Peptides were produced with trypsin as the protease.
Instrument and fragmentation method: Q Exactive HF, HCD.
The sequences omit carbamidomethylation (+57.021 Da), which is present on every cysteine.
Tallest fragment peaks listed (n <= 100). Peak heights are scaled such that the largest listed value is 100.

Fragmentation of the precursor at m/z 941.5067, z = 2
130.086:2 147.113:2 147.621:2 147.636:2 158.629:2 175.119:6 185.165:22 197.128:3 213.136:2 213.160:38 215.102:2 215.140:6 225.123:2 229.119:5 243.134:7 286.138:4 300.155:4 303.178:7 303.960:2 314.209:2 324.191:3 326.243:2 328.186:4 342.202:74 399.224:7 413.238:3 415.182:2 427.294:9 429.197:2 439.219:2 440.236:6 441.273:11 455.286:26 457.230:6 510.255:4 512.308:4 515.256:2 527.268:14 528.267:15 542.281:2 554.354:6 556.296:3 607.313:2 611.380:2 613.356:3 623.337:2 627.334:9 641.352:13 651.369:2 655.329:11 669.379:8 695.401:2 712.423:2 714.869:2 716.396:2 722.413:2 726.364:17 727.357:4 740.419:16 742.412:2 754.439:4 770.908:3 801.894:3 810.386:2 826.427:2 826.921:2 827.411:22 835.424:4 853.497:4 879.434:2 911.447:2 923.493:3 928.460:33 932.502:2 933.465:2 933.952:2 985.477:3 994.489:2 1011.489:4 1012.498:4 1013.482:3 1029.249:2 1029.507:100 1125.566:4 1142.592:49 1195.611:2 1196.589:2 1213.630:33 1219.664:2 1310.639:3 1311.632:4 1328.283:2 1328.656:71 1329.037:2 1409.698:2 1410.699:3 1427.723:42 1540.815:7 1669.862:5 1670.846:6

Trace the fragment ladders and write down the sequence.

The precursor, m/z 941.5067 with charge state 2+, has neutral mass 1880.999 Da.

In the y series, reading runs from the C-terminus and begins at water plus a proton (19.018):
y1 175.119: +156.101 = R
y2 303.178: +128.059 = Q
y3 440.236: +137.058 = H
y4 527.268: +87.032 = S
y5 655.329: +128.061 = Q
y6 726.364: +71.035 = A
y7 827.411: +101.047 = T
y8 928.460: +101.049 = T
y9 1029.507: +101.047 = T
y10 1142.592: +113.085 = L/I
y11 1213.630: +71.038 = A
y12 1328.656: +115.026 = D
y13 1427.723: +99.067 = V
y14 1540.815: +113.092 = L/I
y15 1669.862: +129.047 = E
Spacing between the final y ion and MH+: 212.14 = a gap that may be L/I + V (this step gives no order)

From the N-terminus, the b series, with one proton (1.007) as its origin:
b2 213.160: +212.153 = a gap that may be L/I + V (this step gives no order)
b3 342.202: +129.042 = E
b4 455.286: +113.084 = L/I
b5 554.354: +99.068 = V
b6 669.379: +115.025 = D
b7 740.419: +71.040 = A
b8 853.497: +113.078 = L/I

These singly charged ions give only part of the sequence: (212.153 Da)ELVDALTTTAQSHQR. Leu and Ile weigh the same, so both are written L.

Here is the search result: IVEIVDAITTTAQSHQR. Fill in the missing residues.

212.153 = IV (calculated 212.152)
The whole peptide comes to 1880.996 Da, against 1880.999 measured.

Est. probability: 99%
Assigned peaks: 175.119 y1, 185.165 a2, 197.128 internal-IT-18, 213.160 b2, 215.102 internal-VD, 215.140 internal-IT, 225.123 internal-EI-18, 229.119 internal-VE, 243.134 internal-EI, 286.138 internal-VDA, 300.155 internal-DAI, 303.178 y2, 314.209 a3, 324.191 b3-18, 328.186 internal-IVD, 342.202 b3, 399.224 internal-IVDA, 427.294 a4, 440.236 y3, 441.273 internal-VEIV, 455.286 b4, 457.230 internal-EIVD, 515.256 y9^2+, 527.268 y4, 554.354 b5, 607.313 y11^2+, 651.369 b6-18, 655.329 y5, 669.379 b6, 712.423 a7, 722.413 b7-18, 726.364 y6, 740.419 b7, 770.908 y14^2+, 810.386 y7-17, 826.427 y15-18^2+, 826.921 y15-17^2+, 827.411 y7, 835.424 y15^2+, 853.497 b8, 928.460 y8, 932.502 parent-18^2+, 1011.489 y9-18, 1012.498 y9-18 isotope, 1029.507 y9, 1125.566 y10-17, 1142.592 y10, 1195.611 y11-18, 1213.630 y11, 1310.639 y12-18, 1311.632 y12-17, 1328.656 y12, 1410.699 y13-17, 1427.723 y13, 1540.815 y14, 1669.862 y15